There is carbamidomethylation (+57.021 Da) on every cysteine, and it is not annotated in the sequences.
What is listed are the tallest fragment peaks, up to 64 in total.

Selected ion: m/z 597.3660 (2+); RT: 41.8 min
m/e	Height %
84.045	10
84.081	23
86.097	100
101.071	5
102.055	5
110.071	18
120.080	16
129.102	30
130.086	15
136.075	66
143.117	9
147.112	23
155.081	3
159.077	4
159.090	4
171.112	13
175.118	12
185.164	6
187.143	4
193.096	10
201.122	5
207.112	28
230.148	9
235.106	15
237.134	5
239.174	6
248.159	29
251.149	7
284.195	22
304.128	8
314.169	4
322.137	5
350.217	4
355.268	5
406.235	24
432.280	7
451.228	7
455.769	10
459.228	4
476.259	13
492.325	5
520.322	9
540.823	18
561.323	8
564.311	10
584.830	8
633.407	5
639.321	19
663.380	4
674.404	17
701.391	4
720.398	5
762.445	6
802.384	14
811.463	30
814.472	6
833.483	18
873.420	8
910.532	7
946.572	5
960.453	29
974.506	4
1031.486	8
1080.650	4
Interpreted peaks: 147.112 y1; 248.159 y2; 432.280 y4; 561.323 y5; 674.404 y6; 811.463 y7; 406.235 y7++; 910.532 y8; 455.769 y8++; 540.823 y10++; 171.112 b2; 284.195 b3; 520.322 b5; 633.407 b6; 762.445 b7; 833.483 b8; 946.572 b9; 129.102 y1-H2O; 130.086 y1-NH3; 230.148 y2-H2O; 143.117 a2; 492.325 a5; 237.134 internal-VH; 251.149 internal-HL; 314.169 internal-LEA; 350.217 internal-LVH; 451.228 internal-HLEA; 84.045 imm(E-H2O); 84.081 imm(K-NH3); 86.097 imm(L/I); 102.055 imm(E); 110.071 imm(H)
Candidate: IGLVHLEAITK
Confidence: near certain, 99%
Modifications: none
Monoisotopic mass: 1192.7180 Da
Precursor mass error: -0.4 ppm
Matched intensity: 60%
Source protein: Gfo/Idh/MocA-like oxidoreductase N-terminal domain-containing protein (PTTT1_LOCUS8207, A0A8J9SPY9)
Residues: 22-32
Species: Phaeodactylum tricornutum
Observed mass: 1192.717 Da
Further peaks fit a co-eluting peptide: YASAYYGPFR (2+, m/z 597.78): 175.118 y1; 235.106 b2; 322.137 b3; 476.259 y4; 639.321 y5; 802.384 y6; 873.420 y7; 960.453 y8; 1031.486 y9

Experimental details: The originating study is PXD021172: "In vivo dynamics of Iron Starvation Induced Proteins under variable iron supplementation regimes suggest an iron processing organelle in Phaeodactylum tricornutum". Organism: Phaeodactylum tricornutum. Experimental condition: material: cells. Peptides were produced with trypsin as the protease. Measurements were performed with Q Exactive Plus as the instrument.